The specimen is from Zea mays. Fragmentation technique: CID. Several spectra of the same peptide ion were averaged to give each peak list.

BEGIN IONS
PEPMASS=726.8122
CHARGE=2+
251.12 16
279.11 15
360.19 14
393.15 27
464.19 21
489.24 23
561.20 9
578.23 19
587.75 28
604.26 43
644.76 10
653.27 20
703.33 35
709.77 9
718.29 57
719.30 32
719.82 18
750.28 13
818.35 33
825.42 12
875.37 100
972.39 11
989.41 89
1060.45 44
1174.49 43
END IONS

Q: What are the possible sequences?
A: FMNANGDVDEQGR
P(correct): 99%

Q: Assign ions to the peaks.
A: 251.12 a2; 279.11 b2; 393.15 b3; 464.19 b4; 489.24 y4; 561.20 b5-17; 578.23 b5; 587.75 y11^2; 604.26 y5; 644.76 y12-17^2; 653.27 y12^2; 703.33 y6; 718.29 precursor-17^2; 750.28 b7; 818.35 y7; 875.37 y8; 972.39 y9-17; 989.41 y9; 1060.45 y10; 1174.49 y11

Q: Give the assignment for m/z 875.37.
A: Peak m/z 875.37 -> y8: the last 8 residues (GDVDEQGR), charge 1+.

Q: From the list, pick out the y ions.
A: y4, y5, y6, y7, y8, y9, y10, y11 and y12.

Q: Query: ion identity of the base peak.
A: m/z 875.37: y8, the last 8 residues (GDVDEQGR), charge 1+.

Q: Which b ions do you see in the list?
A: b2, b3, b4, b5 and b7.